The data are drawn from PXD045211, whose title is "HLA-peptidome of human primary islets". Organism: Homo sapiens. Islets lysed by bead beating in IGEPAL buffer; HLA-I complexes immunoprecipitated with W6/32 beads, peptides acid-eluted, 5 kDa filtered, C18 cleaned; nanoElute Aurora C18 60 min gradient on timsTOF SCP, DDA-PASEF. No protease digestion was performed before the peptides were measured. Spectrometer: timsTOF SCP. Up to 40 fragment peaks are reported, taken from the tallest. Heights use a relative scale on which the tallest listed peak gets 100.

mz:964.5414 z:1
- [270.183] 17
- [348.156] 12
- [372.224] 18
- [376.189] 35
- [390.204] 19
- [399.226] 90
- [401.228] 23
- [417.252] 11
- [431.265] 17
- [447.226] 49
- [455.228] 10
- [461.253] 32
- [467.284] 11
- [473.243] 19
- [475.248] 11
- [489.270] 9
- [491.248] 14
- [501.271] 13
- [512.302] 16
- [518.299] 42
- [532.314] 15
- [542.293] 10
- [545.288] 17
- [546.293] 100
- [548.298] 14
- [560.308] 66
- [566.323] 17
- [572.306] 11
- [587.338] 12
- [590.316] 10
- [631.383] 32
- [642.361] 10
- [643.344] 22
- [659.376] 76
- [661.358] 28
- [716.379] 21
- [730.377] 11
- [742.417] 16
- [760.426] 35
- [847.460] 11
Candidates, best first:
1. AVVEFLTSV, almost certain
Error: +6.7 ppm
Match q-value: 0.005
From protein: Ribonuclease 3 (DROSHA, Q9NRR4)
Order not shown by the fragments: A1-V3
What each peak is:
- 270.18: b3
- 376.19: internal VEF
- 390.20: internal EFL
- 399.23: b4
- 489.27: internal VEFL
- 491.25: internal EFLT
- 518.30: a5
- 546.29: b5
- 566.32: y5
- 631.38: a6
- 659.38: b6
- 742.42: b7-H2O
- 760.43: b7
- 847.46: b8